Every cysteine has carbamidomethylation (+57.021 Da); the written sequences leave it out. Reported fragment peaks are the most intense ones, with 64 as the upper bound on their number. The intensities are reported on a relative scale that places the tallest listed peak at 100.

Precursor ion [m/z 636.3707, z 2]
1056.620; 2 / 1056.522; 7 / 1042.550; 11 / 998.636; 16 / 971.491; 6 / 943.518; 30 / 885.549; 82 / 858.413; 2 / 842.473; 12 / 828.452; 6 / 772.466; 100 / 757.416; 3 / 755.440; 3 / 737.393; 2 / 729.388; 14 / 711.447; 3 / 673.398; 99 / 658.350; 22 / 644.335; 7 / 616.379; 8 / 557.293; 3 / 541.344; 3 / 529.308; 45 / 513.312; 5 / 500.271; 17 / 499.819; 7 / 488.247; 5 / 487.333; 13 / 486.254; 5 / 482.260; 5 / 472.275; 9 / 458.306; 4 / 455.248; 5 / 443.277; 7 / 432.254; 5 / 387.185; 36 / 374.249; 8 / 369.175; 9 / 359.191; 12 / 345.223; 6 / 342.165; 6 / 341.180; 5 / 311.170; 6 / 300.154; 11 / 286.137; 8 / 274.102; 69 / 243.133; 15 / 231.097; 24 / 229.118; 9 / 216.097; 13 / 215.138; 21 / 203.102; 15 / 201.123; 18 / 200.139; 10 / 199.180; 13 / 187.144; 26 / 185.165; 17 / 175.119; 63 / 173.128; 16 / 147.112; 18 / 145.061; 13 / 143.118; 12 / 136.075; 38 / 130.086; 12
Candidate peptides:
* SGEILVGEIAKR	0.99
Calculated mass: 1270.7245 Da | Mass error: +1.8 ppm | Explained intensity: 58% | Neutral mass: 1270.727 Da | Stretches of unproven order: S1-G2, A10-K11
Peak labels: y7 772.466 | y6 673.398 | y8 885.549 | b3 274.102 | y1 175.119 | b4 387.185 | internal EI-CO 215.138 | b5 500.271 | y9 998.636 | internal EI 243.133 | b2 145.061 | y4 487.333 | a4 359.191 | internal GEI 300.154 | internal AK 200.139 | b4-H2O 369.175 | a5 472.275 | y5 616.379 | internal VGE 286.137 | y3 374.249 | y8++ 443.277 | y9++ 499.819 | b5-H2O 482.260 | y7-NH3 755.440

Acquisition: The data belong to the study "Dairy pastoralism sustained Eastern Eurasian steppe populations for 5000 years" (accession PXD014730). Experimental condition: organism: Homo sapiens (ancient); material: dental calculus; extract: demineralized, SP3 protein extraction. Peptides were generated by digestion with trypsin. Acquisition instrument: Q Exactive.